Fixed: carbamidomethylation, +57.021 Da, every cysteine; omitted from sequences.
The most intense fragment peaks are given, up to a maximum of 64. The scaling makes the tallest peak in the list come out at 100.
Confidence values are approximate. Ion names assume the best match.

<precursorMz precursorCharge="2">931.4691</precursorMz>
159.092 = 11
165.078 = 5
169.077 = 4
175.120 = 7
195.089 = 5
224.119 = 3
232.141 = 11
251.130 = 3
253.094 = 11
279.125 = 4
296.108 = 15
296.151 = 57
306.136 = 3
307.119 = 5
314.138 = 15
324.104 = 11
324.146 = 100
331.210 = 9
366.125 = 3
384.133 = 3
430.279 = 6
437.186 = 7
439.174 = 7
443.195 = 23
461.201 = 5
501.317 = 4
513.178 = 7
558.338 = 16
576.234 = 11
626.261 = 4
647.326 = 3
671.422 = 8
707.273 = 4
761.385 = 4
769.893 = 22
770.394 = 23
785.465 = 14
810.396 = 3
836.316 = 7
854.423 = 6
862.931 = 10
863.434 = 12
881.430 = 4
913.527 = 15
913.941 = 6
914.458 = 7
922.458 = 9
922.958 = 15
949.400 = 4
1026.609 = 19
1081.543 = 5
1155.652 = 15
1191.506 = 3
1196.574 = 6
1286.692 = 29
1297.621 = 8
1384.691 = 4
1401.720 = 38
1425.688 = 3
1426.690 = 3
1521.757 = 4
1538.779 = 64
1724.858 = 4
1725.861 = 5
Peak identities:
159.092  Imm-W
175.120  y1
232.141  y2
253.094  internal HD
296.151  a2
306.136  b2-H2O
324.146  b2
331.210  y3
384.133  internal HDM
430.279  y4
439.174  internal WHD
443.195  b3-H2O
461.201  b3
501.317  y5
513.178  internal HDME
558.338  y6
576.234  b4
671.422  y7
707.273  b5
761.385  y14-NH3++
769.893  y14++
770.394  y14++ iso1
785.465  y8
836.316  b6
854.423  y15-NH3++
862.931  y15++
863.434  y15++ iso1
913.527  y9
922.458  precursor-H2O++
922.958  precursor-NH3++
949.400  b7
1026.609  y10
1155.652  y11
1191.506  b9
1286.692  y12
1384.691  y13-NH3
1401.720  y13
1521.757  y14-NH3
1538.779  y14
1724.858  y15
1725.861  y15 iso1
Sequence: HWHDMELQNLGAVVGR - 90%
Mods: none
Elemental formula: C81H124N26O23S
Calculated monoisotopic mass: 1860.9053 Da
Explained intensity: 83%
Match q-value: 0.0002
Source protein: Phakinin (BFSP2, Q13515)
Neutral mass: 1860.924 Da
Stretches of unproven order: none

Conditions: The sample was taken from Homo sapiens. The sample: material: lens fiber cells; extract: urea-insoluble fraction; lens region: outer nucleus. Digestion of the proteins employed trypsin. How were the spectra acquired? On Q Exactive, using HCD.